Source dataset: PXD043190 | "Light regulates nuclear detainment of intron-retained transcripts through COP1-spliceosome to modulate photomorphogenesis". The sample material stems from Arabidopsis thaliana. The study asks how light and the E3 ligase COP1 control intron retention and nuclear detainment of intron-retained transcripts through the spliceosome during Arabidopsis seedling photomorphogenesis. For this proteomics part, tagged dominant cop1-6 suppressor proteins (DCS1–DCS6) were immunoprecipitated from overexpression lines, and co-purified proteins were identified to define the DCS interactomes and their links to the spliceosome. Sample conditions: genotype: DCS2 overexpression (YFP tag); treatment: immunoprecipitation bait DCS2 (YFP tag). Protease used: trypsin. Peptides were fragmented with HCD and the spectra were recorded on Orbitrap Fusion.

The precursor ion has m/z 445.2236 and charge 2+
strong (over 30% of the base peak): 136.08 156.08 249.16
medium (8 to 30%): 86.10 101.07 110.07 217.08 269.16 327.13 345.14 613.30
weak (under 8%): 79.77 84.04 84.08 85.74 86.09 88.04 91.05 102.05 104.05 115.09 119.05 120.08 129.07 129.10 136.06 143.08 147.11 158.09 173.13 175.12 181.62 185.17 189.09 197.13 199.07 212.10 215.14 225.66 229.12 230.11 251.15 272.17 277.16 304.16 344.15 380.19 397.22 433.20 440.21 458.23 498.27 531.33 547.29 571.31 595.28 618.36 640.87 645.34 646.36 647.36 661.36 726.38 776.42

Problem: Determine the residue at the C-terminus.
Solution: The residue is histidine (H).

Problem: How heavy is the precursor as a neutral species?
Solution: In daltons, 888.433, from (m/z − 1.00728) × 2.

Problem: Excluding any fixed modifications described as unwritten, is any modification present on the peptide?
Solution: No modification to report.

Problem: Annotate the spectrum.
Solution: imm Q-NH3 = 84.04, imm L/I = 86.10, imm D = 88.04, imm Q = 101.07, imm H = 110.07, imm Y = 136.08, y_1 = 156.08, int. DT-CO = 189.09, int. DT-H2O = 199.07, int. TQ-H2O = 212.10, int. DT = 217.08, int. LD = 229.12, int. TQ = 230.11, a_2 = 249.16, y_2-H2O = 251.15, y_2 = 269.16, b_2 = 277.16, int. DTQ-H2O = 327.13, int. DTQ = 345.14, y_3-NH3 = 380.19, y_3 = 397.22, int. LDTQ = 458.23, y_4 = 498.27, y_5-H2O = 595.28, y_5 = 613.30, y_6 = 726.38

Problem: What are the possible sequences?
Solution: YLDTQIH
Confidence: secure, 99%
Other possibilities: none in contention

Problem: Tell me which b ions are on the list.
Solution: b2.